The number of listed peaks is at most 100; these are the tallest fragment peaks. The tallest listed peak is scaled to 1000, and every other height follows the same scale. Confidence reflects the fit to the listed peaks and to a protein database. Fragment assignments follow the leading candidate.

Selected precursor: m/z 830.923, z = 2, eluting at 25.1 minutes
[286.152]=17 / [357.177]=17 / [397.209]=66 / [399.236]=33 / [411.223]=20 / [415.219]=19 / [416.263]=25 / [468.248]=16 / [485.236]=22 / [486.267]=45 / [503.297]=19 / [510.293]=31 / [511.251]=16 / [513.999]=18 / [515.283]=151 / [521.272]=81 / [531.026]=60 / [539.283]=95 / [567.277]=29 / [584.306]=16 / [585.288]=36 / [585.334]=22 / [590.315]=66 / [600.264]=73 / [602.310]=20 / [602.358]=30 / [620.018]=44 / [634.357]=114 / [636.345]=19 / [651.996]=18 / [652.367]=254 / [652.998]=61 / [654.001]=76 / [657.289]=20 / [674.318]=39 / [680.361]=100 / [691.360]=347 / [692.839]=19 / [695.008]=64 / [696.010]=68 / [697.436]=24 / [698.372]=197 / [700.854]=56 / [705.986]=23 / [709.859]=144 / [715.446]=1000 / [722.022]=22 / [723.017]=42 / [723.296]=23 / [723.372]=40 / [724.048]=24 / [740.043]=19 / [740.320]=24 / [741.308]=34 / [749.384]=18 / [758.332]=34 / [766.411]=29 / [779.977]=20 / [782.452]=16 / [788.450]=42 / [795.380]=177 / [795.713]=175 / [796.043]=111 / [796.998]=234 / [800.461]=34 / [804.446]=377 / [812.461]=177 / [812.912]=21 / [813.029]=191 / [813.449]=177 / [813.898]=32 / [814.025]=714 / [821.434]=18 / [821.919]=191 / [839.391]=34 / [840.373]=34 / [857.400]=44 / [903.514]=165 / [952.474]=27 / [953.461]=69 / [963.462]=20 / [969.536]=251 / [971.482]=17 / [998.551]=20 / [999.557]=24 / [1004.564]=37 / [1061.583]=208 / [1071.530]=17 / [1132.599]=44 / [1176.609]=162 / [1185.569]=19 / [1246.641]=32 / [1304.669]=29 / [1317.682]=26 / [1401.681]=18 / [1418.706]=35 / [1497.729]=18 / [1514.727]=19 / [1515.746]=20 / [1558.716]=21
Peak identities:
590.315  y5
691.360  y6 +T
804.446  y7 +I
903.514  y8 +V
1004.564  y9 +T
1061.583  y10 +G
1176.609  y11 +D
1304.669  y12 +Q
1418.706  y13 +N
709.859  y13 2+
357.177  b3 +LEN
485.236  b4 +Q
600.264  b5 +D
657.289  b6 +G
758.332  b7 +T
857.400  b8 +V
1071.530  b10 +IT
1185.569  b11 +N
1514.727  b14 +DTL
1401.681  y13-NH3
700.854  y13-H2O 2+
740.320  b7-H2O
741.308  b7-NH3
839.391  b8-H2O
840.373  b8-NH3
952.474  b9-H2O
953.461  b9-NH3
821.919  precursor-H2O 2+
Sequence: LENQDGTVITNDTLK
Estimated probability: 50%
Other possibilities: IENQDGTVITNDTLK - 50%
The I/L forms fit the peaks equally well.

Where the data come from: The sample under study is from Staphylococcus aureus. Experimental condition: strain: USA300 JE2; material: cells; medium: tryptic soy agar with 100 mM MgCl2; time: 24 h growth; extract: streptavidin enrichment of probe-labelled proteins. For digestion, trypsin was used. Mass spectrometer LTQ Orbitrap, fragmentation CID.